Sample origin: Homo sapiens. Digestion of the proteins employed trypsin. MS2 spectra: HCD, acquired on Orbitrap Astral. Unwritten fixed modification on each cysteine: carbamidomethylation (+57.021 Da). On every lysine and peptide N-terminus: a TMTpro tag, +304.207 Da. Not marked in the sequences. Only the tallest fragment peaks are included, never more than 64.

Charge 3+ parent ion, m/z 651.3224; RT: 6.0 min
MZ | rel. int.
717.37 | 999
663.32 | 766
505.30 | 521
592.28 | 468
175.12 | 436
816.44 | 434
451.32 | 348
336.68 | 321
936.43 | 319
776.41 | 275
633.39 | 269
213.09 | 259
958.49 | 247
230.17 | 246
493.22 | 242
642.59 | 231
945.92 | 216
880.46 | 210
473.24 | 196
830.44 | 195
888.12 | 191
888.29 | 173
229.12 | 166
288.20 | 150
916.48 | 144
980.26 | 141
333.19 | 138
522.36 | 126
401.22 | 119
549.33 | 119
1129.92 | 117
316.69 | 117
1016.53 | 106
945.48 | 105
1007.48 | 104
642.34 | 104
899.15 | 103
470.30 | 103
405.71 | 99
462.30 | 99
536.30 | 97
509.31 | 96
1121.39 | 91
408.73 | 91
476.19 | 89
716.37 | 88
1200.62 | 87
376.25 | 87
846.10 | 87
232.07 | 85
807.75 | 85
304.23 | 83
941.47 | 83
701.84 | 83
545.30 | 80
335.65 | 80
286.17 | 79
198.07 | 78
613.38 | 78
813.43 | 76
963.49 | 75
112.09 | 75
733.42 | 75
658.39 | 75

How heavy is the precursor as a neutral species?
First m/z − 1.00728, then × 3: 1950.945 Da.

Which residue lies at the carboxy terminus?
It is arginine (R).

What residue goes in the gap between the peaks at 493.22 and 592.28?
It works out to 99.06, which fits valine (V) (residue mass 99.07).

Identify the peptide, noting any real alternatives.
AEPDVEACIAVCSAR
Est. probability: 99%

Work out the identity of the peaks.
- 717.37: b4+
- 663.32: y6+
- 505.30: b2+
- 592.28: y5+
- 175.12: y1+
- 816.44: b5+
- 936.43: y8+
- 776.41: y7+
- 213.09: int. PD
- 493.22: y4+
- 229.12: int. VE
- 333.19: y3+
- 1016.53: b7+
- 945.48: b6+
- 1007.48: y9+
- 476.19: y4-NH3+
- 376.25: b1+
- 232.07: int. AC
- 112.09: imm R-NH3

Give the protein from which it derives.
Rho guanine nucleotide exchange factor 17 (ARHGEF17, Q96PE2), residues 1535 to 1549.

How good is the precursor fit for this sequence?
From the calculated m/z, 651.3227, an error of -0.5 ppm follows.